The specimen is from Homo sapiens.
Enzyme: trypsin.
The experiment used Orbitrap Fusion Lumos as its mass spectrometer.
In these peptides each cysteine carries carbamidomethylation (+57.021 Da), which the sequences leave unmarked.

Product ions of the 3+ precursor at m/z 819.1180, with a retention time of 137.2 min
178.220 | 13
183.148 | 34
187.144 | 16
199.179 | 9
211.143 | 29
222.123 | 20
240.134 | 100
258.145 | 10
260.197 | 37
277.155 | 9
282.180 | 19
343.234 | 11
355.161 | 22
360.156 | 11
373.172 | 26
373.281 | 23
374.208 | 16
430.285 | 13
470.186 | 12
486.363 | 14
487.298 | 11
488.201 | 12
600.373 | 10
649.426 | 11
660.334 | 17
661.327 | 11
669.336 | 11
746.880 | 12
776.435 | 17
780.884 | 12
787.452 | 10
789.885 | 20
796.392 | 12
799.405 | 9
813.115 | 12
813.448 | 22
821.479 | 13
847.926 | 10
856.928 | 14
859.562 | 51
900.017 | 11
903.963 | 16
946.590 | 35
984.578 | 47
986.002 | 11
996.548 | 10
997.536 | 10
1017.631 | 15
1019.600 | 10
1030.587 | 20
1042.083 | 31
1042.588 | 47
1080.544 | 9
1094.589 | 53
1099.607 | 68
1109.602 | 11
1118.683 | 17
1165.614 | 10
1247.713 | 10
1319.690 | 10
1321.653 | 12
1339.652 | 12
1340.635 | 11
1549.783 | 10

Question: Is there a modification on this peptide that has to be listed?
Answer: Yes. What should be reported: deamidation on N4.

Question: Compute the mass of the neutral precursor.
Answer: Evaluating 3 × (m/z − 1.00728) gives 2454.332 Da.

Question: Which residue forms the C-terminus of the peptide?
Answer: K = lysine.

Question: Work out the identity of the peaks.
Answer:
| m/z | ion |
|---|---|
| 260.197 | y2 |
| 373.281 | y3 |
| 187.144 | y3^2+ |
| 486.363 | y4 |
| 649.426 | y5 |
| 859.562 | y7 |
| 430.285 | y7^2+ |
| 946.590 | y8 |
| 1017.631 | y9 |
| 1118.683 | y10 |
| 1247.713 | y11 |
| 821.479 | y15^2+ |
| 984.578 | y18^2+ |
| 1042.083 | y19^2+ |
| 1099.607 | y20^2+ |
| 258.145 | b2 |
| 373.172 | b3 |
| 488.201 | b4 |
| 669.336 | b12^2+ |
| 903.963 | b17^2+ |
| 240.134 | b2-H2O |
| 355.161 | b3-H2O |
| 470.186 | b4-H2O |
| 796.392 | b7-H2O |
| 660.334 | b12-H2O^2+ |
| 789.885 | b15-H2O^2+ |
| 813.115 | parent-H2O^3+ |
| 813.448 | parent-NH3^3+ |
| 183.148 | int. PL-CO |
| 211.143 | int. PL |
| 277.155 | int. LY |
| 374.208 | int. PLY |
| 600.373 | int. PLYLL |
| 1042.588 | y19^2+ isotope |

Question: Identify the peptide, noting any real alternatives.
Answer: EKDN[Deamidated]GIRPPSLETASPLYLLLK 0.99

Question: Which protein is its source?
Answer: Protein 4.2 (EPB42, P16452), residues 459 to 480.

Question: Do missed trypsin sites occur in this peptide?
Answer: Total missed: 1 (after K2).

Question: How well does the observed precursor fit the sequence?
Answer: That is an error of -2.0 ppm, since the calculated m/z is 819.1196.